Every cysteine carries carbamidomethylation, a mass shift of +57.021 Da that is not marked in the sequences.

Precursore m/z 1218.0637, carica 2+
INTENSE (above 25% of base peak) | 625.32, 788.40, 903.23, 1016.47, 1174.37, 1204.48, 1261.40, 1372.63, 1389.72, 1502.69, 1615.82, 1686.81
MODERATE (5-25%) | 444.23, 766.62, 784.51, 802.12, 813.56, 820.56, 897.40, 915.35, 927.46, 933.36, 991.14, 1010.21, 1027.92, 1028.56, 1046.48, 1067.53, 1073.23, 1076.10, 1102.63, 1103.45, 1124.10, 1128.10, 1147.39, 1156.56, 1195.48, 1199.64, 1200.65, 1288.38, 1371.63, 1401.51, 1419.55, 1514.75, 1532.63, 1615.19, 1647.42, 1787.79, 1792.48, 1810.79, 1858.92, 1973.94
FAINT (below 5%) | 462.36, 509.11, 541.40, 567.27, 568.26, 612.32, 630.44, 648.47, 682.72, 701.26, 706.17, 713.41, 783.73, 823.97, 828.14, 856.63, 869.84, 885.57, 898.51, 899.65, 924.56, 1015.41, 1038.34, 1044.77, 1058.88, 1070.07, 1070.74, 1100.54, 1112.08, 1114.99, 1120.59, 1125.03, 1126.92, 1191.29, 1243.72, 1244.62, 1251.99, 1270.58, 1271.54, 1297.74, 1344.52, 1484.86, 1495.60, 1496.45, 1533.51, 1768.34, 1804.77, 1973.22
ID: TSICDATALIQGGMLDYYEGTR (99%)
Calculated monoisotopic mass: 2434.1145 Da
Bonds covered: 15 of 21
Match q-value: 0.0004
Source protein: Mannan endo-1,6-alpha-mannosidase DFG5 (DFG5, Q05031)
Residues: 35-56
Measured neutral mass: 2434.113 Da
What each peak is:
ion	m/z
y5+	625.32
y6+	788.40
b8-H2O+	802.12
b8+	820.56
y7+	903.23
b9-H2O+	915.35
b9+	933.36
y8+	1016.47
b10-H2O+	1028.56
b10+	1046.48
y19++	1067.53
y20++	1124.10
y9+	1147.39
b11-H2O+	1156.56
b11+	1174.37
y10+	1204.48
y11-NH3+	1244.62
y11+	1261.40
b13-H2O+	1270.58
y12-H2O+	1371.63
y12-NH3+	1372.63
y12+	1389.72
b14-H2O+	1401.51
b14+	1419.55
y13+	1502.69
b15-H2O+	1514.75
b15+	1532.63
b15+ isotope	1533.51
y14+	1615.82
y15+	1686.81
y16+	1787.79
b17+	1810.79
y17+	1858.92
y18+ or b18+	1973.94

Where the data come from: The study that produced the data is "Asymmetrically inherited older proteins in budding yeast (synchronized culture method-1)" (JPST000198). The sample material stems from Saccharomyces cerevisiae. Recorded for this sample: material: daughter cells; treatment: alpha-factor synchronization; time: one cell cycle after G1 release; fraction: fraction 2. The proteins were cleaved with trypsin. Acquisition was done on LTQ Orbitrap. Fragment m/z values are accurate only to about 0.5.